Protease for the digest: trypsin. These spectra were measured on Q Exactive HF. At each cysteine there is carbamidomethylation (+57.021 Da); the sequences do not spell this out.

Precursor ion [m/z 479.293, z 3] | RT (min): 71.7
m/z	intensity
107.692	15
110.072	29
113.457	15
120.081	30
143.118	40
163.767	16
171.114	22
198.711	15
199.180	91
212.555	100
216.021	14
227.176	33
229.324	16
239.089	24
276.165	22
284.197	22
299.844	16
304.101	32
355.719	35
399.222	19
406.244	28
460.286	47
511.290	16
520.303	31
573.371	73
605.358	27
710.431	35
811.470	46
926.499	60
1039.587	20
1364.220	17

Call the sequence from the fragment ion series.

The precursor ion at m/z 479.293 carries charge 3+, so its neutral mass is 1434.857 Da.

y ladder from the C-terminus, baseline water + proton = 19.018:
y2 276.165: +257.147 = a gap that could be E + K, or R + T
y? 460.286: +184.121 = a gap that could be A + L/I
y? 573.371: +113.085 = L/I
y? 710.431: +137.060 = H
y? 811.470: +101.039 = T
y? 926.499: +115.029 = D
y? 1039.587: +113.088 = L/I
Spacing between the final y ion and MH+: 396.28 = a gap of unknown composition

The b ions, taken from the N-terminus, build up from a proton (1.007):
b2 227.176: +226.169 = a gap consistent with L/I + L/I
b3 284.197: +57.021 = G

Between the cleavages of b 284.197 and y 1039.587, by the precursor mass: 113.09 = L/I

These singly charged ions give only part of the sequence: (226.169 Da)GLLDTHL(184.121 Da)(257.147 Da). Any L could be I.

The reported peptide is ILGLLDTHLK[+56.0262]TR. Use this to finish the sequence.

The gap of 226.169 is IL, calculated 226.168.
The gap of 184.121 is K[+56.0262], calculated 184.121.
The gap of 257.147 is TR, calculated 257.149.
Calculated mass 1434.856 Da; observed 1434.857 Da.

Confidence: 90%
Ions assigned:
- 276.165: y2 +TR
- 460.286: y3 +K[+56.0262]
- 573.371: y4 +L
- 710.431: y5 +H
- 355.719: y5 2+
- 811.470: y6 +T
- 406.244: y6 2+
- 926.499: y7 +D
- 1039.587: y8 +L
- 520.303: y8 2+
- 605.358: y10 2+ +GL
- 227.176: b2 +IL
- 284.197: b3 +G
- 511.290: y8-H2O 2+
- 199.180: a2
- 143.118: int(LG-CO)
- 171.114: int(LG)
- 399.222: int(GLLD)
- 110.072: imm. H